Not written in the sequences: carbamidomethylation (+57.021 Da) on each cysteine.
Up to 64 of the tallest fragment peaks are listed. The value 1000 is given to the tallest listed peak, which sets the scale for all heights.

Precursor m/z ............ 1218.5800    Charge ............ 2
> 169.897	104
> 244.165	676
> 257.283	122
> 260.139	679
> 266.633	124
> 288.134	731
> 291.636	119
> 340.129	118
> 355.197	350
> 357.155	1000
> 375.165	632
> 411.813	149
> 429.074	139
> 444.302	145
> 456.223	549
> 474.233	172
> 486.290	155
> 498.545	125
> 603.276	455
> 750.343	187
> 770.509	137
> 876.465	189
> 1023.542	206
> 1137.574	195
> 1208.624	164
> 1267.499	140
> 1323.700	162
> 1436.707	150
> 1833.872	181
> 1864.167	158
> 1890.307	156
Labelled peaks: 244.165 y2; 486.290 y4; 876.465 y8; 1137.574 y10; 1833.872 y16; 288.134 b2; 375.165 b3; 474.233 b4; 603.276 b5; 750.343 b6; 355.197 y3-H2O; 357.155 b3-H2O; 456.223 b4-H2O; 260.139 a2
Putative peptide: [Delta:H(2)C(2)]-NFSVEFSYDLANFTSTTLEPK 90%
Monoisotopic mass: 2435.1533 Da | Error: -3.2 ppm | Matched intensity: 72% | Backbone bonds with an ion: 9 of 20 | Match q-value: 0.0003

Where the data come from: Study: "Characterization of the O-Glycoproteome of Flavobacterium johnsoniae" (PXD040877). Source species: Flavobacterium johnsoniae UW101. Conditions of this sample: strain: UW101; extract: SDS-PAGE gel bands, trypsin digest. The sample was digested using trypsin. Data were collected on Orbitrap Fusion Lumos.